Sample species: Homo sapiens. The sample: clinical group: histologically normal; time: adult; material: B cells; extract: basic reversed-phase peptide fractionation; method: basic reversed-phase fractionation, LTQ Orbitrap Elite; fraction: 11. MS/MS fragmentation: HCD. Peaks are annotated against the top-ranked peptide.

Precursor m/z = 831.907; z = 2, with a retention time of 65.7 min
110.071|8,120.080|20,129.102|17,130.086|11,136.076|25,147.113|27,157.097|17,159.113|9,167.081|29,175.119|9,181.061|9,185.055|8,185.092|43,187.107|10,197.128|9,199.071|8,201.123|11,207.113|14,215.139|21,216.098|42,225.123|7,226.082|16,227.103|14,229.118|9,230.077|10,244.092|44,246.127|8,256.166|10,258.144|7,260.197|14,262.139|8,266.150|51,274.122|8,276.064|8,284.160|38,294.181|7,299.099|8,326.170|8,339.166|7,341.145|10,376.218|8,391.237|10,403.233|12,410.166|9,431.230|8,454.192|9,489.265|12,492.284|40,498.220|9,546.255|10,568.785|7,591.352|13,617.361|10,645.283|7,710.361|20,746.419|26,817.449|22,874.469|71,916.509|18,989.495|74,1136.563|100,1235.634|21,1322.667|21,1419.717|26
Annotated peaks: 147.113 [y1 +K], 260.197 [y2 +L], 391.237 [y3 +M], 492.284 [y4 +T], 591.352 [y5 +V], 817.449 [y7 +PE], 874.469 [y8 +G], 989.495 [y9 +N[Deamidated]], 1136.563 [y10 +F], 568.785 [y10++], 1235.634 [y11 +V], 1322.667 [y12 +S], 1419.717 [y13 +P], 710.361 [y13++], 244.092 [b2 +NE], 341.145 [b3 +P], 129.102 [y1-H2O], 130.086 [y1-NH3], 226.082 [b2-H2O], 410.166 [b4-H2O], 216.098 [a2], 157.097 [internal-PS-CO], 159.113 [internal-SV-CO], 167.081 [internal-PS-H2O], 185.092 [internal-PS], 187.107 [internal-SV], 201.123 [internal-VT], 227.103 [internal-EP], 229.118 [internal-EV], 266.150 [internal-PSV-H2O], 284.160 [internal-PSV], 326.170 [internal-PEV], 431.230 [internal-PSVF], 546.255 [internal-PSVFN[Deamidated]], 120.080 [imm(F)]
Likeliest peptide: NEPSVFN[Deamidated]GPEVTMLK, probability 99%
Monoisotopic mass: 1661.7971 Da
Intensity explained: 74%
Taxon: Homo sapiens
Stretches of unproven order: N1-E2, P9-E10